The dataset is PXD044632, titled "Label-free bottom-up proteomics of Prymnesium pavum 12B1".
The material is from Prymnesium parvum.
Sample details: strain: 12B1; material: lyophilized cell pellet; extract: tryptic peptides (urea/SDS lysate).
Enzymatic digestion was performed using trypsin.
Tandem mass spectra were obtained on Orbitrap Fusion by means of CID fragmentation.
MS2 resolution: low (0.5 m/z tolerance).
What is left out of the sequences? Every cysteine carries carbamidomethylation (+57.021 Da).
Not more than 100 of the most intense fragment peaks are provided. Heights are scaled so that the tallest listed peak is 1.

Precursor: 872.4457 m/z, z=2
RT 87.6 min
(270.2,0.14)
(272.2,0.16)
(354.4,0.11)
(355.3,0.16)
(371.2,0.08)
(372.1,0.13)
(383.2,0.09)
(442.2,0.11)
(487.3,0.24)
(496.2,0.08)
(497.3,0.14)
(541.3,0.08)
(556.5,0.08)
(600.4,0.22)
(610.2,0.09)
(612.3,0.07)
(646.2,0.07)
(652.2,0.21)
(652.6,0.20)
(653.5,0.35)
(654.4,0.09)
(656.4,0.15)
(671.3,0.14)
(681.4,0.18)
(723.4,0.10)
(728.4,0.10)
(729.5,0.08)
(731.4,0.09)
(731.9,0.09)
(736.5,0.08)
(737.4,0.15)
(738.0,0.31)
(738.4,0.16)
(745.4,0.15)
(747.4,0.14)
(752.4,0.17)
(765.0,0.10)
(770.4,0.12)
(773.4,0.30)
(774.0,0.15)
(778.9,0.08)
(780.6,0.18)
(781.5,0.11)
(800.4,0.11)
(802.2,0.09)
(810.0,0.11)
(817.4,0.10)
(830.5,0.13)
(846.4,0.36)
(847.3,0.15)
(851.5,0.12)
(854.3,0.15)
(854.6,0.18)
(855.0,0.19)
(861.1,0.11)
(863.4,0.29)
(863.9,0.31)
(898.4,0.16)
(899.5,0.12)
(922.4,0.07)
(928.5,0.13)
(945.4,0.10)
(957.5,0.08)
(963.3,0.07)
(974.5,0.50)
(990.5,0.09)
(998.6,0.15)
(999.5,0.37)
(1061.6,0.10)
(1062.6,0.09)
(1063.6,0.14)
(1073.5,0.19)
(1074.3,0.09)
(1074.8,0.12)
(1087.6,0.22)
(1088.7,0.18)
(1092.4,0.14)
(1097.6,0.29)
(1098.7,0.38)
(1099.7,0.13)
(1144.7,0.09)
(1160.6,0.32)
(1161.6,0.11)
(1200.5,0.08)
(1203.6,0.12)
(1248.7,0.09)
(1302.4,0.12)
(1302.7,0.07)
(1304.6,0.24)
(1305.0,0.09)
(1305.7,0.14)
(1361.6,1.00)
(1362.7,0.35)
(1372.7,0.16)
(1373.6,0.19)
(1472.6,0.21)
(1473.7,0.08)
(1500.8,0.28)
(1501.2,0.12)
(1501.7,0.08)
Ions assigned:
y3: 372.1
y4: 487.3
y5: 600.4
y6: 731.4
y7: 846.4
y8: 974.5
y9: 1073.5
y10: 1160.6
y12: 1304.6
y13: 1361.6
y13^2+: 681.4
y14^2+: 738.0
y15^2+: 773.4
b3: 270.2
b4: 383.2
b6: 497.3
b8: 671.3
b9: 770.4
b14: 1372.7
b15: 1500.8
y8-NH3: 957.5
b9-H2O: 752.4
a4: 355.3
a7: 556.5
precursor-H2O^2+: 863.9
y7 isotope: 847.3
y9 isotope: 1074.3
y10 isotope: 1161.6
y13 isotope: 1362.7
Proposed peptide: VVAIGGSSVQDMLDQPK
ID confidence: very high, 99%
Modified residues: none
Molecular formula: C74H126N20O26S
Calculated mass: 1742.8873 Da
Error: -6.0 ppm
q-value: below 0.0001
Source protein: Alanine--tRNA ligase (AB1Y20_018732, A0AB34JSZ8)
Protein's organism: Prymnesium parvum
Measured neutral mass: 1742.877 Da